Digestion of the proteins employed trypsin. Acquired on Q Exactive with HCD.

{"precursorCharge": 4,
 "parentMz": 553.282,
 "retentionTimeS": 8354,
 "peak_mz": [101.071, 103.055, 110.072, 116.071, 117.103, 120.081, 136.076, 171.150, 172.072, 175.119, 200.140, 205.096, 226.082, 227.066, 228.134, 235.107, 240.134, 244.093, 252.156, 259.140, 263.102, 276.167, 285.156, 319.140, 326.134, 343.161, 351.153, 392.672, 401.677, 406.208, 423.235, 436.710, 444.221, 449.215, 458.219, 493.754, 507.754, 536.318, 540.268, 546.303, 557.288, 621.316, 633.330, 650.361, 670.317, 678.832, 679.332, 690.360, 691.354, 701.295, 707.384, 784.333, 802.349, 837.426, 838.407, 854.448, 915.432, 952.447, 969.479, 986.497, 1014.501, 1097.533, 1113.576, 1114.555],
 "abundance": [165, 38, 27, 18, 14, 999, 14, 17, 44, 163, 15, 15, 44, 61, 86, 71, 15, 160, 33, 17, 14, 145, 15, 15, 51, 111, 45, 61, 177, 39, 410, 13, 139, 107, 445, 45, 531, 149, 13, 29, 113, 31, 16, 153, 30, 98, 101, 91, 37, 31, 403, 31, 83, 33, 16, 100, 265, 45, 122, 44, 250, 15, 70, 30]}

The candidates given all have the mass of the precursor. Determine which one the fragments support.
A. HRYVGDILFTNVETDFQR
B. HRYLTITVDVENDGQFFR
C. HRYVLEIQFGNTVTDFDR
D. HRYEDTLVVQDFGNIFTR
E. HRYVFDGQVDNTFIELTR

Best fit: D
The number of matched b and y ions is 2 for A, 2 for B, 2 for C, 22 for D and 3 for E.

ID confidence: near certain
Assigned peaks:
y1	175.119
y2	276.167
y3	423.235
y4	536.318
y5	650.361
y6	707.384
y7	854.448
y8	969.479
y9	1097.533
b5	701.295
b5++	351.153
b6	802.349
b6++	401.677
b7	915.432
b7++	458.219
b8	1014.501
b8++	507.754
b9	1113.576
b9++	557.288
b10++	621.316
b11++	678.832
b17+++	679.332
y2-NH3	259.140
y3-NH3	406.208
y5-NH3	633.330
y6-NH3	690.360
y7-NH3	837.426
y8-NH3	952.447
y9-H2O++	540.268
b6-H2O	784.333
b6-H2O++	392.672
b7-H2O++	449.215
b11-NH3++	670.317
internal GN	172.072
internal VQ-CO	200.140
internal FG	205.096
internal VQ	228.134
internal DF-CO	235.107
internal QD	244.093
internal DF	263.102
internal GNI	285.156
internal FGN	319.140
internal VQD	343.161
Imm-Q	101.071
Imm-H	110.072
Imm-F	120.081
Imm-Y	136.076